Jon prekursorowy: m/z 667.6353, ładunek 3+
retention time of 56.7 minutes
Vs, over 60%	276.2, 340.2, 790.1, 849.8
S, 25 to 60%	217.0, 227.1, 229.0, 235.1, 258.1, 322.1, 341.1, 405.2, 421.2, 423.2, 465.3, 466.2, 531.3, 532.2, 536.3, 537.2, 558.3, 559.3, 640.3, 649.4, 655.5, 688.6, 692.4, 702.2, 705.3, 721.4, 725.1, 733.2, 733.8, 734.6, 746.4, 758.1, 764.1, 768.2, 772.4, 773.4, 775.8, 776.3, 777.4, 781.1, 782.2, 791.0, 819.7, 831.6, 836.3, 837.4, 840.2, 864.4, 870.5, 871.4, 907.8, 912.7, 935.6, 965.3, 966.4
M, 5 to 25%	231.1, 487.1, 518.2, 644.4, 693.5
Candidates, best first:
  SSM(ox)VHYDEKGEEGLFSGL, almost certain, 99%
Elemental formula: C86H129N21O32S
Monoisotopic mass: 1999.8833 Da
Intensity explained: 36%
Bond coverage: 12 of 17
Peptide ends: one end was not made by the enzyme
Order not fixed by the main ion series: S1-M3, K9-E11, S16-G17
Ions assigned:
790.1  b14^2
276.2  y3
558.3  b5
536.3  y5
965.3  b8
836.3  b7
733.2  b13^2
721.4  b6
322.1  b3
705.3  b12^2
423.2  y4
640.3  b11^2
831.6  y15-H2O^2
421.2  b4
559.3  b5 isotope
258.1  y3-H2O
537.2  y5 isotope
837.4  b7 isotope
935.6  b17^2
966.4  b8 isotope
405.2  y4-H2O

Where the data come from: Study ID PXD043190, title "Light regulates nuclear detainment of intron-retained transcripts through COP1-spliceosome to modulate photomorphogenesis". Sample from Arabidopsis thaliana. Sample conditions: genotype: DCS5 overexpression (YFP tag); treatment: immunoprecipitation bait DCS5 (YFP tag). The protein sample was treated with trypsin for digestion. The instrument was Orbitrap Fusion, and the fragmentation method was HCD. The fragment scans are low resolution (about ±0.5 m/z).